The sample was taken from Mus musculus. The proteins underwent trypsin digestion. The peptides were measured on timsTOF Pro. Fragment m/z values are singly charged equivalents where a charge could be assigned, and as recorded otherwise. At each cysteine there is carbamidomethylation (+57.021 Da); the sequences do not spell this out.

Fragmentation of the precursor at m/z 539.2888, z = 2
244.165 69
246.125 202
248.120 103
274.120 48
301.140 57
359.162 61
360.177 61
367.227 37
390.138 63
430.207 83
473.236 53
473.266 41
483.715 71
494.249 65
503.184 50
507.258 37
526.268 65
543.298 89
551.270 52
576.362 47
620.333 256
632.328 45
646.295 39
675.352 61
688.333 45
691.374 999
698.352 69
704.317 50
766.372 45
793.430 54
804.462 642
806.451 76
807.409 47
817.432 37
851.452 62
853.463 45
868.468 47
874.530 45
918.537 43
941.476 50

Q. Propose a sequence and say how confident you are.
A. CLLAFTQPK
Conf.: almost certain

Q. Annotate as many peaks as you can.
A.
- 244.165: y2
- 246.125: a2
- 274.120: b2
- 473.266: y4
- 620.333: y5
- 688.333: b6-H2O
- 691.374: y6
- 804.462: y7

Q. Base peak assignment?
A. Ion: y6. m/z: 691.374. Corresponds to the last 6 residues (AFTQPK), charge 1+.

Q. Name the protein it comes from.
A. Tetranectin (Clec3b, P43025), residues 81 to 89.